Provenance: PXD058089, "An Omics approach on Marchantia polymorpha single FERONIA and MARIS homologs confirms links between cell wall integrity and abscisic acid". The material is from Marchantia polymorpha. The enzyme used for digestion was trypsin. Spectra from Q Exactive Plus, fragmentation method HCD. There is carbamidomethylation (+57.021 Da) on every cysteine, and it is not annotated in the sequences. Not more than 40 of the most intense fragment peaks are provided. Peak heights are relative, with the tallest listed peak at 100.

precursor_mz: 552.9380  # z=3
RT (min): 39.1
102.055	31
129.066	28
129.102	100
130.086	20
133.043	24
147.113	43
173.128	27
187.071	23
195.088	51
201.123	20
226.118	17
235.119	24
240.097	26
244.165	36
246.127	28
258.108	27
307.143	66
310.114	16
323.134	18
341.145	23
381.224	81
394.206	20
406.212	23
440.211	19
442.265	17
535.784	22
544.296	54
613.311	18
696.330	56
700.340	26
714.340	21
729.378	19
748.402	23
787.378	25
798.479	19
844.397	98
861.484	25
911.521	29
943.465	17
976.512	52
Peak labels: 129.10: y(1)-H2O; 844.40: y(8); 381.22: y(3); 696.33: b(7)-H2O; 147.11: y(1); 102.06: Imm-E; 258.11: int. AGE; 700.34: y(6); 240.10: b(2)-NH3; 787.38: y(7); 341.15: b(3)-NH3; 714.34: b(7); 130.09: y(1)-NH3; 440.21: b(4)-NH3; 613.31: y(5); 943.47: y(9)
Possible sequences:
1. QQTVAGEVGSSTMPHK | fairly confident, 90%
Elemental formula: C68H113N21O25S | Calculated mass: 1655.7937 Da | Error: -0.9 ppm | Share of listed intensity explained: 48% | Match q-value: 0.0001 | Protein match: Adenylosuccinate lyase (AXG93_2752s1670, A0A176VV32) | Protein positions: 381-396 | Observed mass: 1655.792 Da | Residues whose order the peaks leave open: Q1-E7, T12-M13, P14-H15
Apparently also in the isolation window: KDLTQIVCK (2+), giving 307.14: y(2); 406.21: y(3); 748.40: y(6); 861.48: y(7); 976.51: y(8)